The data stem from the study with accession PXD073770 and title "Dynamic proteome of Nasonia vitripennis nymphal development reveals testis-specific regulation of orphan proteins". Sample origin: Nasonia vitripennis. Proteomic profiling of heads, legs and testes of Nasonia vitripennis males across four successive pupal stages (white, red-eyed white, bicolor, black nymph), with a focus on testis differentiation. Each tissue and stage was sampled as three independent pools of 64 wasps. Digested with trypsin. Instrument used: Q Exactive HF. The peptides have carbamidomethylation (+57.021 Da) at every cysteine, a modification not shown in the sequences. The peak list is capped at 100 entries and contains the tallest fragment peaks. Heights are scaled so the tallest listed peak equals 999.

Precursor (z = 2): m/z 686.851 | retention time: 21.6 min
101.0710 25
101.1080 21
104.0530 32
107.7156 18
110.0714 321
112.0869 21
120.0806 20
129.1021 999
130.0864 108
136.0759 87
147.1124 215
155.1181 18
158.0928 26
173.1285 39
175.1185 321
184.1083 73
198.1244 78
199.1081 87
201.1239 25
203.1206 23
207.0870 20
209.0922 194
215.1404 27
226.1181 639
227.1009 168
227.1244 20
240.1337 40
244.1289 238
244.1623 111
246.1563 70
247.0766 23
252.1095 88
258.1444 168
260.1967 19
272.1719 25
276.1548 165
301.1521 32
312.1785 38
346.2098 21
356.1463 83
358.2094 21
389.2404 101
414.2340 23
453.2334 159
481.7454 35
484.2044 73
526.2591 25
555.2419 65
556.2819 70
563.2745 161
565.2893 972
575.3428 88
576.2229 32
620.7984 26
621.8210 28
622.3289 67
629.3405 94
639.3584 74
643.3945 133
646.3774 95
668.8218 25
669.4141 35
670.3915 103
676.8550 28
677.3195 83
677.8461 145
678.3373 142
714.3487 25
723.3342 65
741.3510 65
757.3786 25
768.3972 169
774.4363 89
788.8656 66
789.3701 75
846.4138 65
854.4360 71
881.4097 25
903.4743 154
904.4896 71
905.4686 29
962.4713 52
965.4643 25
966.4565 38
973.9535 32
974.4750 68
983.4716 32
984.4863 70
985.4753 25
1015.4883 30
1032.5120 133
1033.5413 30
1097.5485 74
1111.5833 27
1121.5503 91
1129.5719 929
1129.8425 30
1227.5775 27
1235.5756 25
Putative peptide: DKPEEQASVIEK - 0.99
Calculated mass: 1371.6882 Da
Intensity explained: 59%
Backbone bonds with an ion: 10 of 11
Neutral mass: 1371.687 Da
Fragment ions: 101.0710 [immonium Q], 101.1080 [immonium K], 129.1021 [y1-18], 130.0864 [y1-17], 147.1124 [y1], 226.1181 [b2-18], 227.1009 [b2-17], 244.1289 [b2], 258.1444 [y2-18], 276.1548 [y2], 356.1463 [internal PEE], 389.2404 [y3], 484.2044 [internal PEEQ], 555.2419 [internal PEEQA], 556.2819 [y10-18(2+)], 565.2893 [y10(2+)], 575.3428 [y5], 629.3405 [y11(2+)], 646.3774 [y6], 677.8461 [parent-18(2+)], 678.3373 [parent-17(2+)], 774.4363 [y7], 903.4743 [y8], 966.4565 [b9-18], 1015.4883 [y9-17], 1032.5120 [y9], 1097.5485 [b10], 1129.5719 [y10]
Likely interfering peptide: HNFQSLQCNPK [z=2] - 252.1095 [b2], 358.2094 [y3], 846.4138 [y7], 974.4750 [y8], 1235.5756 [y10]